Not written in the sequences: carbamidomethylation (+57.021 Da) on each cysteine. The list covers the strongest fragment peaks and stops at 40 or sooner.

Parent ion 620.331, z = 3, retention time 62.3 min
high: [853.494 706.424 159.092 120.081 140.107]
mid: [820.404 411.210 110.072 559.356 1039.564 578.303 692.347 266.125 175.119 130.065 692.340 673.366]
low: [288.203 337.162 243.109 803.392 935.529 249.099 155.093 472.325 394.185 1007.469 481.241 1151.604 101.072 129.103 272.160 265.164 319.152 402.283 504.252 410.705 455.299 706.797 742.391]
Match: HQAGK(prop)NQWFFSK(prop)LR, 90%
Matched intensity: 76%
Backbone bonds with an ion: 12 of 13
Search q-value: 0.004
Stretches of unproven order: H1-Q2
Fragment assignments:
  853.494 y6
  706.424 y5
  159.092 Imm-W
  120.081 Imm-F
  820.404 b7
  110.072 Imm-H
  559.356 y4
  1039.564 y7
  578.303 b5
  692.347 b6
  266.125 b2
  175.119 y1
  288.203 y2
  337.162 b3
  243.109 NQ internal
  249.099 b2-NH3
  472.325 y3
  394.185 b4
  101.072 Imm-Q
  272.160 SK(prop) internal
  319.152 b3-H2O
  410.705 b7^2+
  455.299 y3-NH3

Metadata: organism=Saccharomyces cerevisiae. Proteins were proteolysed with trypsin. The peptides were measured on Q Exactive HF.